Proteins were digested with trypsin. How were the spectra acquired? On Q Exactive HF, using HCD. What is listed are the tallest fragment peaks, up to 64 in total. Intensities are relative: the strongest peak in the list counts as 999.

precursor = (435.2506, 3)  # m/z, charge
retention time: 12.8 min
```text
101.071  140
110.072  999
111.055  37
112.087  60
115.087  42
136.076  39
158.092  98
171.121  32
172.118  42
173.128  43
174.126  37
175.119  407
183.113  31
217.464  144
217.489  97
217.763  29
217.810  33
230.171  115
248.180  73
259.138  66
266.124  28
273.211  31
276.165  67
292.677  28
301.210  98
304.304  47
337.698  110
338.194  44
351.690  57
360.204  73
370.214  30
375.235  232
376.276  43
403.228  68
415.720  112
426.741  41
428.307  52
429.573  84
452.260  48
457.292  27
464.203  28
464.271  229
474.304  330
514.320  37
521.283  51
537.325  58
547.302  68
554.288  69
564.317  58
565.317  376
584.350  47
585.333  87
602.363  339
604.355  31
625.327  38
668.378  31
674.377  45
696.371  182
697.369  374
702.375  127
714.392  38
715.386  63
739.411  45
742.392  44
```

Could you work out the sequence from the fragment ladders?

The uncharged mass of the precursor at m/z 435.2506 (3+) is 1302.730 Da.

We read the y series from the C-terminus, starting from water plus a proton (19.018):
y1 175.119: +156.101 = R
y2 276.165: +101.046 = T
y3 375.235: +99.070 = V
y4 474.304: +99.069 = V
y5 602.363: +128.059 = Q
y6 739.411: +137.048 = H
Mass difference, last y ion to MH+: 564.33 = a gap of unknown composition

Take a proton (1.007) as the start and read the b series from the N-terminus:
b1 301.210: +300.203 = A with the terminal +229.16
b2 464.271: +163.061 = Y
b3 565.317: +101.046 = T
b4 702.375: +137.058 = H

Calculated mass 1302.725 Da; matched peptide [TMT6plex]-AYTHQVVTR.

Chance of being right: 0.99
Ions assigned: 110.072 [imm(H)], 175.119 [y1], 565.317 [b3], 602.363 [y5], 474.304 [y4], 375.235 [y3], 464.271 [b2], 101.071 [imm(Q)], 702.375 [b4], 230.171 [whole tag], 415.720 [b5++], 158.092 [y1-NH3], 301.210 [b1], 585.333 [y5-NH3], 429.573 [parent-NH3+++], 547.302 [b3-H2O], 276.165 [y2], 259.138 [y2-NH3], 112.087 [imm(R-NH3)], 537.325 [a3], 351.690 [b4++], 584.350 [y5-H2O], 739.411 [y6], 674.377 [a4], 136.076 [imm(Y)], 273.211 [a1], 370.214 [y6++], 292.677 [y5-H2O++], 266.124 [internal HQ]